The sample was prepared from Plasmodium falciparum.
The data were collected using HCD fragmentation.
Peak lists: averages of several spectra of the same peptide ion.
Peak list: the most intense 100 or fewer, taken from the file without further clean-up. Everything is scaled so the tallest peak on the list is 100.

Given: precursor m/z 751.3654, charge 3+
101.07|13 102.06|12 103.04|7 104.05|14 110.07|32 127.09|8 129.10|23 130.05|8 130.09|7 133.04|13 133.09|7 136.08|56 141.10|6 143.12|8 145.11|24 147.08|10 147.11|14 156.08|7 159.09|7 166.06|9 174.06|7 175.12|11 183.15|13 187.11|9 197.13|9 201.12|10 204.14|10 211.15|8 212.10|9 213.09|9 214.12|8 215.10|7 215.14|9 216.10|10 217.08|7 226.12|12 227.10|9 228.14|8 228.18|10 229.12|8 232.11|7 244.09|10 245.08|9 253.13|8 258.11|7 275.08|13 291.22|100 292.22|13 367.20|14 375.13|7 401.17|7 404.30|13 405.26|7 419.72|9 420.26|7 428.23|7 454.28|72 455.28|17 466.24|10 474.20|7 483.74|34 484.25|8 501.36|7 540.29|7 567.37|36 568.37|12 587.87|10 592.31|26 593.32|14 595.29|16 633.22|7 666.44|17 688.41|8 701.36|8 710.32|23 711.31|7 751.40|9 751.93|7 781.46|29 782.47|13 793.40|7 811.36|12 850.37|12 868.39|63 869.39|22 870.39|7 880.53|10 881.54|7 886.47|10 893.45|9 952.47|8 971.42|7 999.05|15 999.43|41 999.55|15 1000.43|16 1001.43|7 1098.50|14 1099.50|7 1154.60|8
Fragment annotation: y1 (291.22), y2 (454.28), b7 (868.39), imm(Y) (136.08), b8 (999.43), y3 (567.37), y5 (781.46), whole tag (145.11), b5 (710.32), b7 13C (869.39), y4 (666.44), y2 13C (455.28), b4 (595.29), b8 13C (1000.43), imm(M) (104.05), b9 (1098.50), imm(C(cam)) (133.04), y5 13C (782.47), y1 13C (292.22), internal NC(cam) (275.08), y3 13C (568.37), imm(E) (102.06), b6 (811.36), b7-H2O (850.37), b3 (466.24), y6 (880.53), internal ED (245.08), internal VD-CO (187.11), internal VN (214.12), y8 (1154.60), b7 13C2 (870.39), y6 13C (881.54), internal DT (217.08), internal C(cam)VD (375.13), b8 13C2 (1001.43), a8 (971.42), b5 13C (711.31), b9 13C (1099.50), internal VD (215.10), internal C(cam)VDV (474.20)
Sequence: (itraq4)-GTYEDTGMVNC(cam)VDVIYK(itraq4) (99%)
Formula: C92[13C]6H154N22[15N]2O32S2
Calculated monoisotopic mass: 2251.0744 Da
Intensity explained: 56%
Bond coverage: 13 of 16